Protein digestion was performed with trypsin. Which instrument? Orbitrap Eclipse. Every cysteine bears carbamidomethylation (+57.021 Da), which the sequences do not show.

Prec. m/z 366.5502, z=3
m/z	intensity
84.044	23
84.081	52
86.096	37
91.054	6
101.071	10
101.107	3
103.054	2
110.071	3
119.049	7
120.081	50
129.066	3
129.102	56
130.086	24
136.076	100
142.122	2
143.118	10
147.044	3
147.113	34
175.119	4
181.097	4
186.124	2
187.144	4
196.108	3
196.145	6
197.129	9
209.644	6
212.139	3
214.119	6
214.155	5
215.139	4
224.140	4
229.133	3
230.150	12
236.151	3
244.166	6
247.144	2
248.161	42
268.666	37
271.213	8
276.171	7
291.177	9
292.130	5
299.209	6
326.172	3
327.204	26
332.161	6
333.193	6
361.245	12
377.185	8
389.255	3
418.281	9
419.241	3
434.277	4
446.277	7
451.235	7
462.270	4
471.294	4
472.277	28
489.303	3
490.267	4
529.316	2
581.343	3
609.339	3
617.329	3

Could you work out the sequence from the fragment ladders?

The precursor, m/z 366.5502 with charge state 3+, has neutral mass 1096.629 Da.

The y ions, taken from the C-terminus, build up from water plus a proton (19.018):
y1 147.113: +128.095 = K
y2 248.161: +101.048 = T
y3 361.245: +113.084 = L/I
y4 489.303: +128.058 = Q
Gap from the last y ion to MH+: 608.33 = an unread stretch

The b ions, taken from the N-terminus, build up from a proton (1.007):
b2 276.171: +275.164 = a gap (could be F + K, in either order)
b3 333.193: +57.022 = G
b4 446.277: +113.084 = L/I
b5 609.339: +163.062 = Y

Combined: <gap 275.164>GLYQLTK. These steps give only the mass of each gap. L stands for leucine or isoleucine, which have the same mass.

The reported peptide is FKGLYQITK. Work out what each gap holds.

275.164 Da is FK, whose residues add up to 275.163.
Calculated mass 1096.628 Da; observed 1096.629 Da.

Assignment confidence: 99%
Interpreted peaks: Imm-Y 136.076 | y1-18 129.102 | Imm-K-17 84.081 | Imm-F 120.081 | y2 248.161 | Imm-L/I 86.096 | y1 147.113 | y4-17 472.277 | y1-17 130.086 | Imm-Q-17 84.044 | y3 361.245 | y2-18 230.150 | Imm-Q 101.071 | a4 418.281 | int IT-18 197.129 | b2 276.171 | b4 446.277 | int KGL 299.209 | b3 333.193 | int YQ 292.130 | int IT-28 187.144 | int KGLY 462.270 | y4-18 471.294 | int IT 215.139 | a5 581.343 | y4 489.303 | Imm-K 101.107 | y4-18^2+ 236.151 | b5 609.339 | int KG 186.124